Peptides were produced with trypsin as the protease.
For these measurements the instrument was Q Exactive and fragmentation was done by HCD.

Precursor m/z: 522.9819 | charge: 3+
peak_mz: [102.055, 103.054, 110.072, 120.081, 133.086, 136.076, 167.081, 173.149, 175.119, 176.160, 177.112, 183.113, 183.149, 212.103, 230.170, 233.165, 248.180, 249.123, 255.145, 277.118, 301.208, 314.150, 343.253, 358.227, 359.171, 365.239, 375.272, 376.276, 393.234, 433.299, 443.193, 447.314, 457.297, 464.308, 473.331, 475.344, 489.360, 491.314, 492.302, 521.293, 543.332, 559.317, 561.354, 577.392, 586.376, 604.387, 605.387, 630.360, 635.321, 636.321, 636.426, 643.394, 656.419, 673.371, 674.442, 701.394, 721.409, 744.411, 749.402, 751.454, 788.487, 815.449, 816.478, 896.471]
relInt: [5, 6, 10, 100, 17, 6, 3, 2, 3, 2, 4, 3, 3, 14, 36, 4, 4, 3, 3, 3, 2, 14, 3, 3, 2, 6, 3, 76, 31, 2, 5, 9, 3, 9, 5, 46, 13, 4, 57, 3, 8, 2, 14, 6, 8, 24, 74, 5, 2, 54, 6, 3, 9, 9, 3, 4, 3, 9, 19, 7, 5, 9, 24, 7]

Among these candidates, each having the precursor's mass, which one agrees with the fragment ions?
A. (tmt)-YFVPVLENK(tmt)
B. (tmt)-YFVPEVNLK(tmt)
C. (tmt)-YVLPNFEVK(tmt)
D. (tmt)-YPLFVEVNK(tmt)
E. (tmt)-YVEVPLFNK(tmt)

Candidate C, (tmt)-YVLPNFEVK(tmt). A count of matched b and y ions gives 2 for A, 3 for B, 8 for C, 2 for D and 3 for E.

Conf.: very high, 99%
Explained peaks: 102.055 = immonium E, 120.081 = immonium F, 136.076 = immonium Y, 212.103 = internal PN, 230.170 = cleaved tag, 249.123 = internal FE-CO, 277.118 = internal FE, 359.171 = internal PNF, 365.239 = a1, 376.276 = y1, 393.234 = b1, 464.308 = a2, 475.344 = y2, 492.302 = b2, 577.392 = a3, 586.376 = y3-H2O, 604.387 = y3, 605.387 = b3, 751.454 = y4, 788.487 = a5, 816.478 = b5